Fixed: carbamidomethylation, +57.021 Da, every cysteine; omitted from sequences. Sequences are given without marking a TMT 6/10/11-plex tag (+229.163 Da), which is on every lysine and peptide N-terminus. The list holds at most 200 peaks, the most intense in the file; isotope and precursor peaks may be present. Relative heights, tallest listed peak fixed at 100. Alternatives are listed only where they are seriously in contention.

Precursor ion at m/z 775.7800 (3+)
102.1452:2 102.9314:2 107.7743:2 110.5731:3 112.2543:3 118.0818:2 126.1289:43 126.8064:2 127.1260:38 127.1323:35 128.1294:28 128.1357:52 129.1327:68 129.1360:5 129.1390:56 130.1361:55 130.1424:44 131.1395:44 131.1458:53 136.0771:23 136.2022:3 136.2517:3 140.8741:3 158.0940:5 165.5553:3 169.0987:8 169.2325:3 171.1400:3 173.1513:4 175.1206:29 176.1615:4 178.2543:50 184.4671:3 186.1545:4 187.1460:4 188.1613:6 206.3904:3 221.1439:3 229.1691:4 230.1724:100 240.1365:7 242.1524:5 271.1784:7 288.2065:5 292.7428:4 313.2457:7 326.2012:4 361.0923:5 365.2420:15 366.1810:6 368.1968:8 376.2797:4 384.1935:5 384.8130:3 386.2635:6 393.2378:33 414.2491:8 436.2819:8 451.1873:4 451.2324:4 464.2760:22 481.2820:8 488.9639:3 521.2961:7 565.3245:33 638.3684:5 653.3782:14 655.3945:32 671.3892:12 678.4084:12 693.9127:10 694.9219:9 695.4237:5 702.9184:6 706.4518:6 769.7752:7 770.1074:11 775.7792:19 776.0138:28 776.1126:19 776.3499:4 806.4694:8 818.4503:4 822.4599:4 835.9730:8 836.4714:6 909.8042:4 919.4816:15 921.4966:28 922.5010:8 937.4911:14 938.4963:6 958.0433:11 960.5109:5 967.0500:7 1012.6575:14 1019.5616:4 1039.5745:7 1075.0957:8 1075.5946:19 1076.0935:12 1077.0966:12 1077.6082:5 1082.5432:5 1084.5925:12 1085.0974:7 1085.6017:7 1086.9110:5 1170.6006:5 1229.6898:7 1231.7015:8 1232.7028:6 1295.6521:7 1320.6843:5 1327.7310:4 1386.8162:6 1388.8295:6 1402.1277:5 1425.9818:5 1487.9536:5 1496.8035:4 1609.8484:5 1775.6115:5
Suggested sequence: no reliable match

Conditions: Sampled organism(s): Desulfitobacterium hafniense DCB-2. Sample details: strain: DCB-2; material: cells; extract: OFF-Gel peptide fraction; fraction: 11. For digestion, trypsin was used. Which instrument and fragmentation? Orbitrap Fusion Lumos and HCD.